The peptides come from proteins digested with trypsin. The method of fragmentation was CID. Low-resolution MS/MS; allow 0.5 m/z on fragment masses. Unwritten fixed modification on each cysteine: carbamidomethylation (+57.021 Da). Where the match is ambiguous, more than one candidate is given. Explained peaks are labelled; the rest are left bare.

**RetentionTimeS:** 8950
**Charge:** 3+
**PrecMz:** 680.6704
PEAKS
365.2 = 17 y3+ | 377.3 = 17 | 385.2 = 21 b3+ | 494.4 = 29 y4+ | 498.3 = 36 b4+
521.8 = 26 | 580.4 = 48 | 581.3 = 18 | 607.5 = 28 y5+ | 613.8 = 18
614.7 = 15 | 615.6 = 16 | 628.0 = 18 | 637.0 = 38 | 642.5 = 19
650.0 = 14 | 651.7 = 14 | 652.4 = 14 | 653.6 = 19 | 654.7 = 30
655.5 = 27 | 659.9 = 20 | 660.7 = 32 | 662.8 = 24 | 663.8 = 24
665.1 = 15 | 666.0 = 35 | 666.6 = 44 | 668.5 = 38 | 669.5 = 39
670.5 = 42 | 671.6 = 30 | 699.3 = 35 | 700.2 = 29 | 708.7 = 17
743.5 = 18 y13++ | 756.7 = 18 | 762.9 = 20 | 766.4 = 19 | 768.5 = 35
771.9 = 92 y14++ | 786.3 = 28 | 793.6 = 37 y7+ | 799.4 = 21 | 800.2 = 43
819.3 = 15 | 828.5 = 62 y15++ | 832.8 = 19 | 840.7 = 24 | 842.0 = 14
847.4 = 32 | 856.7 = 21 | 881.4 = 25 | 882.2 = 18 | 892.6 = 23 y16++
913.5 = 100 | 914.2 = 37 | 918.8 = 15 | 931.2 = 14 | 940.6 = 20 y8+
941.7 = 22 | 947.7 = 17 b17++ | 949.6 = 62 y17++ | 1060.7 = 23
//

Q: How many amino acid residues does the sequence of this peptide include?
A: A total of 18 residues.

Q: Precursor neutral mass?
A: From (m/z − 1.00728) × 3 we get 2038.989 Da.

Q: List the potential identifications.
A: [+43.0058]-VNQIGTLTETFDAIEM[+15.9949]AK, probability 85%

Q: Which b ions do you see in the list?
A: b3, b4 and b17.

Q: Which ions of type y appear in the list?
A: y3, y4, y5, y7, y8, y13, y14, y15, y16 and y17.

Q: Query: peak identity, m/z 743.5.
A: At m/z 743.5: y13++, corresponding to the last 13 residues (TLTETFDAIEMAK), charge 2+.

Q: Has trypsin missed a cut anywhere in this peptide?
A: Missed sites: 0.